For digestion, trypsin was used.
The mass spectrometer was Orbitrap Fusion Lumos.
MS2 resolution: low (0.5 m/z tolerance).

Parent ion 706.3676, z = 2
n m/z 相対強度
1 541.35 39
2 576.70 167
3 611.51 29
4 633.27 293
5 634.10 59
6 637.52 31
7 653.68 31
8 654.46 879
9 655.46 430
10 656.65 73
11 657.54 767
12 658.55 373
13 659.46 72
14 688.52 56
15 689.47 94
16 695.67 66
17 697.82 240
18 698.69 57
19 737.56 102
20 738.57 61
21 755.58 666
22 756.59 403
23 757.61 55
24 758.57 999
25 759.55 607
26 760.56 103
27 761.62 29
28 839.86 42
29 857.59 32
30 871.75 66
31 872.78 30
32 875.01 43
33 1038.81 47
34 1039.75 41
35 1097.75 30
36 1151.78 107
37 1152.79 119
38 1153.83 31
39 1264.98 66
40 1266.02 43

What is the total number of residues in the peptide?
11 residues long.

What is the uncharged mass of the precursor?
First m/z − 1.00728, then × 2: 1410.721 Da.

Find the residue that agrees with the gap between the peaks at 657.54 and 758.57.
Observed difference: 101.03. Matching residue: threonine (T). Residue mass: 101.05.

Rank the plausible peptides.
WQPELTPWLLE
Conf.: very high

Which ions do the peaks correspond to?
- y5, 657.54
- y6, 758.57
- y7, 871.75
- y9, 1097.75
- b4, 541.35
- b5, 654.46
- b6, 755.58
- b8, 1038.81
- b9, 1151.78
- b10, 1264.98
- b5-NH3, 637.52
- b6-H2O, 737.56
- precursor-H2O²⁺, 697.82
- b5 M+1, 655.46
- y5 M+1, 658.55
- b6 M+1, 756.59
- y6 M+1, 759.55
- y7 M+1, 872.78
- b10 M+1, 1266.02

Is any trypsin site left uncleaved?
It has none.

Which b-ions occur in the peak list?
b4, b5, b6, b8, b9 and b10.

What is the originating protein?
Nucleoside diphosphate kinase (NDPK2-2, D8S2E3), residues 211 to 221 (other genes whose proteins hold it: 1).